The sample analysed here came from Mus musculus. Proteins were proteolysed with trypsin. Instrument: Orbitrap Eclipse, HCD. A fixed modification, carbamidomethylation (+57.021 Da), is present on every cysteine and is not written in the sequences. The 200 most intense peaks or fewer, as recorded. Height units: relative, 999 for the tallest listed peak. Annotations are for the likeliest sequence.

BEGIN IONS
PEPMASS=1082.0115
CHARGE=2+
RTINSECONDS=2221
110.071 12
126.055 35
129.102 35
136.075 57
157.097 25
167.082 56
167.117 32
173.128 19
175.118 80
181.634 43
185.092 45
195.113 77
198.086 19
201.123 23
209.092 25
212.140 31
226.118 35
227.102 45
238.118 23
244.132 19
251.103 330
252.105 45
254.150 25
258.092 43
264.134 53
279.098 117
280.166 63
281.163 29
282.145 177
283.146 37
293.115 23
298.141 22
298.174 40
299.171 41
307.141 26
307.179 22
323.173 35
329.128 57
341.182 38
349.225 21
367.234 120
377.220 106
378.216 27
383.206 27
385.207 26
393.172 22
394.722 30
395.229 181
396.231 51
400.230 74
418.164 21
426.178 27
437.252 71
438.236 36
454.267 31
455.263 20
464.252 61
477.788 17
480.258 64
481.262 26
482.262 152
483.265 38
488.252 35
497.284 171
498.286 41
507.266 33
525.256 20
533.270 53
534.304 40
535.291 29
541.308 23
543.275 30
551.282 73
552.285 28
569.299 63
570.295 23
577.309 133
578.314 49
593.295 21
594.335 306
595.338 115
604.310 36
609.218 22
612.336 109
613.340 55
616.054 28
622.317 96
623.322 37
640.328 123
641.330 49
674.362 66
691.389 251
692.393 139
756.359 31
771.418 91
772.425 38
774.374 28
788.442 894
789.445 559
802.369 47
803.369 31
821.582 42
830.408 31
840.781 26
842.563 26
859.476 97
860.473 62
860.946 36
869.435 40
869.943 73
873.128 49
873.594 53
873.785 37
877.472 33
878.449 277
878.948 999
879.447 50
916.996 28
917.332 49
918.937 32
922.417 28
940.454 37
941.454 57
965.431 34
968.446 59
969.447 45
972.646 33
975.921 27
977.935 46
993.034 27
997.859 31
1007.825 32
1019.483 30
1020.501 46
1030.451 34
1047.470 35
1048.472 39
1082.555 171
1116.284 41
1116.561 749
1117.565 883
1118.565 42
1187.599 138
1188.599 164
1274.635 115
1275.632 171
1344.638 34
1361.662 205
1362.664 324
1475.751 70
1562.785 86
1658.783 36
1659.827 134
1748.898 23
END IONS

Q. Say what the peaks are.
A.
| m/z | ion |
|---|---|
| 175.118 | y1 |
| 400.230 | y3 |
| 497.284 | y4 |
| 594.335 | y5 |
| 691.389 | y6 |
| 788.442 | y7 |
| 859.476 | y8 |
| 1116.561 | y10 |
| 1187.599 | y11 |
| 1274.635 | y12 |
| 1361.662 | y13 |
| 878.449 | y17^2 |
| 279.098 | b2 |
| 802.369 | b7 |
| 1047.470 | b10 |
| 383.206 | y3-NH3 |
| 480.258 | y4-NH3 |
| 577.309 | y5-NH3 |
| 674.362 | y6-NH3 |
| 771.418 | y7-NH3 |
| 1344.638 | y13-NH3 |
| 869.435 | y17-H2O^2 |
| 869.943 | y17-NH3^2 |
| 251.103 | a2 |
| 157.097 | internal-PS-CO |
| 167.082 | internal-PS-H2O |
| 167.117 | internal-PP-CO |
| 173.128 | internal-SL-CO |
| 185.092 | internal-PS |
| 195.113 | internal-PP |
| 201.123 | internal-SL |
| 209.092 | internal-EP-H2O |
| 226.118 | internal-PQ |
| 227.102 | internal-EP |
| 258.092 | internal-PC |
| 264.134 | internal-PPS-H2O |
| 280.166 | internal-PSL-H2O |
| 282.145 | internal-PPS |
| 293.115 | internal-YE |
| 298.174 | internal-PSL |
| 323.173 | internal-PPQ |
| 329.128 | internal-APC |
| 385.207 | internal-PSLS |
| 395.229 | internal-PPSL |
| 426.178 | internal-PCAP |
| 482.262 | internal-PPSLS |
| 543.275 | internal-PSLSSA |
| 136.075 | Imm-Y |
| 252.105 | a2 M+1 |
| 283.146 | internal-PPS M+1 |
| 396.231 | internal-PPSL M+1 |
| 481.262 | y4-NH3 M+1 |
| 483.265 | internal-PPSLS M+1 |
| 498.286 | y4 M+1 |
| 578.314 | y5-NH3 M+1 |
| 595.338 | y5 M+1 |
| 692.393 | y6 M+1 |
| 772.425 | y7-NH3 M+1 |
| 789.445 | y7 M+1 |
| 803.369 | b7 M+1 |
| 860.473 | y8 M+1 |
| 1048.472 | b10 M+1 |
| 1117.565 | y10 M+1 |
| 1118.565 | y10 M+2 |
| 1188.599 | y11 M+1 |
| 1275.632 | y12 M+1 |
| 1362.664 | y13 M+1 |

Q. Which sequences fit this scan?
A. {"DYEPPSLSSAPCAPPPPPQR": "near certain"}

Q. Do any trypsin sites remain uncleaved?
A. The peptide contains none.

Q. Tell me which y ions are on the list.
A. y1, y3, y4, y5, y6, y7, y8, y10, y11, y12, y13 and y17.